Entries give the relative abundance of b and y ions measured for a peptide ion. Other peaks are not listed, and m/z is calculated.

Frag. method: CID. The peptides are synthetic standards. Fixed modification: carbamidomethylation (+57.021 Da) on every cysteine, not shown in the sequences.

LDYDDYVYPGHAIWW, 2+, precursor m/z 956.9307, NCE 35
391.176,19% = y2
392.182,6% = b3
507.209,3% = b4
622.235,5% = b5
703.830,3% = y11^2+
712.357,2% = y5
761.846,2% = b13^2+
769.378,7% = y6
785.299,8% = b6
842.875,2% = y13^2+
854.886,41% = b14^2+
866.431,100% = y7
884.367,28% = b7
1029.494,77% = y8
1047.431,39% = b8
1128.562,13% = y9
1144.483,1% = b9
1291.626,5% = y10
1338.564,2% = b11
1406.653,3% = y11
1409.601,3% = b12
1521.680,2% = y12
1522.685,55% = b13
1708.764,4% = b14

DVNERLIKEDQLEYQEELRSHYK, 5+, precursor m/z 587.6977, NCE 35
215.103,2% = b2
402.230,1% = y6^2+
447.565,6% = b11^3+
451.558,12% = y10^3+
466.751,1% = y7^2+
485.260,6% = b12^3+
494.572,2% = y11^3+
528.274,9% = b13^3+
531.272,6% = y8^2+
532.267,7% = y12^3+
595.302,6% = y9^2+
606.815,2% = b10^2+
614.289,5% = b5
656.310,1% = y15^3+
668.329,1% = b16^3+
670.844,41% = b11^2+
676.833,100% = y10^2+
711.343,2% = b17^3+
727.373,18% = b6
741.355,42% = y11^2+
774.397,1% = y18^3+
791.907,15% = b13^2+
797.897,7% = y12^2+
840.457,11% = b7

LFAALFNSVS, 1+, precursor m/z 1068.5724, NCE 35
403.234,2% = b4
516.318,4% = b5
553.262,3% = y5
663.386,11% = b6
666.346,1% = y6
737.383,4% = y7
777.429,7% = b7
808.420,5% = y8
864.461,16% = b8
955.488,2% = y9
963.530,100% = b9

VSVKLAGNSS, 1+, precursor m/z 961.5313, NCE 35
414.271,26% = b4
435.183,1% = y5
527.355,86% = b5
548.267,31% = y6
598.392,100% = b6
655.414,43% = b7
676.362,60% = y7
769.457,63% = b8
775.431,30% = y8
856.489,90% = b9
862.463,14% = y9

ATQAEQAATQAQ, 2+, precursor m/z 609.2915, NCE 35
218.114,14% = y2
301.151,6% = b3
346.172,19% = y3
372.188,10% = b4
447.220,100% = y4
501.230,41% = b5
518.257,44% = y5
589.294,44% = y6
629.289,34% = b6
700.326,42% = b7
717.353,46% = y7
771.363,99% = b8
846.395,13% = y8
872.411,29% = b9
917.432,5% = y9
1000.469,26% = b10
1071.506,33% = b11

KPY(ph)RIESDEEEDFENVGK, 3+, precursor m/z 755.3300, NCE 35
226.155,3% = b2
235.096,1% = b3^2+
273.648,1% = y5^2+
303.203,8% = y3
313.147,3% = b4^2+
347.182,4% = y6^2+
369.689,3% = b5^2+
404.695,2% = y7^2+
417.246,16% = y4
434.210,15% = b6^2+
469.185,3% = b3
477.726,6% = b7^2+
533.738,3% = y9^2+
535.239,53% = b8^2+
546.288,14% = y5
598.259,5% = y10^2+
599.761,53% = b9^2+
625.286,8% = b4
655.773,23% = y11^2+
664.282,49% = b10^2+
693.357,48% = y6
699.289,7% = y12^2+
728.803,43% = b11^2+
738.370,48% = b5
786.317,64% = b12^2+
808.384,31% = y7
820.352,2% = y14^2+
859.851,19% = b13^2+
867.412,14% = b6
898.403,3% = y15^2+
924.372,44% = b14^2+
937.426,40% = y8
954.444,4% = b7
981.394,53% = b15^2+
1019.917,14% = y16^2+
1030.928,72% = b16^2+
1059.439,42% = b17^2+
1066.469,23% = y9
1068.444,100% = y17^2+
1069.471,36% = b8
1195.511,33% = y10
1198.514,6% = b9
1310.538,5% = y11
1327.557,4% = b10
1397.570,9% = y12
1526.613,1% = y13

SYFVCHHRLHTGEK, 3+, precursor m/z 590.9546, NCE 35
251.103,6% = b2
398.171,5% = b3
420.738,3% = y7^2+
434.225,2% = y4
489.267,7% = y8^2+
497.239,1% = b4
544.248,3% = b8^2+
557.797,6% = y9^2+
571.283,1% = y5
637.812,18% = y10^2+
669.320,4% = b10^2+
684.367,2% = y6
687.346,33% = y11^2+
748.354,1% = b12^2+
760.881,100% = y12^2+
794.329,2% = b6
812.875,21% = b13^2+
842.412,2% = y13^2+
931.388,1% = b7

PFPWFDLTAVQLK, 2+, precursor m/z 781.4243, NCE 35
245.128,3% = b2
388.255,2% = y3
487.324,2% = y4
558.361,3% = y5
659.409,100% = y6
675.329,2% = b5
732.898,7% = y12^2+
772.493,4% = y7
887.520,6% = y8
903.440,1% = b7
1034.588,10% = y9
1174.593,2% = b10
1220.667,2% = y10
1317.720,28% = y11

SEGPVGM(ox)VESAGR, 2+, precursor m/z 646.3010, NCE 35
232.140,2% = y2
303.178,2% = y3
390.210,10% = y4
470.225,7% = b5
509.753,22% = y10^2+
519.252,11% = y5
527.246,1% = b6
538.264,100% = y11^2+
602.785,2% = y12^2+
618.321,13% = y6
674.281,2% = b7
765.356,7% = y7
773.350,4% = b8
822.377,39% = y8
902.392,5% = b9
921.446,3% = y9
989.424,1% = b10
1018.499,3% = y10
1060.462,2% = b11
1075.520,5% = y11

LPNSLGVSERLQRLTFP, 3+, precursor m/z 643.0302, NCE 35
412.219,6% = b4
515.811,9% = y8^2+
525.303,6% = b5
623.849,26% = y10^2+
673.383,9% = y11^2+
701.894,94% = y12^2+
758.436,59% = y13^2+
801.952,59% = y14^2+
832.976,6% = b15^2+
858.973,100% = y15^2+
906.510,18% = b16^2+
907.500,41% = y16^2+